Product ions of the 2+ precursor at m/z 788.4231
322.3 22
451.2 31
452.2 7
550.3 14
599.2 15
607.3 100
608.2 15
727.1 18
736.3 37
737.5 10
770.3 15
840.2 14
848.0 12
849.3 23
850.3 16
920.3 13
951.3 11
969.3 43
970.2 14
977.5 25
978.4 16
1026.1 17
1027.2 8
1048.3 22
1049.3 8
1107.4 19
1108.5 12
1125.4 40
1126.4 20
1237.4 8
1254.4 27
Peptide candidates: {"DVLSLAGALEGVEFR": "near certain"}
Precursor error: +0.8 ppm; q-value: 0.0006; Measured neutral mass: 1574.832 Da; Residues whose order the peaks leave open: D1-L5, F14-R15
Identified fragments: {"322.3": "y(2)", "451.2": "y(3)", "452.2": "y(3) isotope", "550.3": "y(4)", "599.2": "b(6)", "607.3": "y(5)", "608.2": "y(5) isotope", "727.1": "b(8)", "736.3": "y(6)", "737.5": "y(6) isotope", "840.2": "b(9)", "849.3": "y(7)", "920.3": "y(8)", "951.3": "b(10)-H2O", "969.3": "b(10)", "970.2": "b(10) isotope", "977.5": "y(9)", "978.4": "y(9) isotope", "1048.3": "y(10)", "1049.3": "y(10) isotope", "1107.4": "b(12)-H2O", "1108.5": "b(12)-H2O isotope", "1125.4": "b(12)", "1126.4": "b(12) isotope", "1237.4": "b(13)-NH3", "1254.4": "b(13)"}

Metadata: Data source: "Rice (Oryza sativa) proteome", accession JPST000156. The sample analysed here came from Oryza sativa. Sample details: material: undifferentiated cultured cells; extract: tryptic digest. The protease here was trypsin. Instrument: LTQ Orbitrap. Low-resolution MS/MS; allow 0.5 m/z on fragment masses.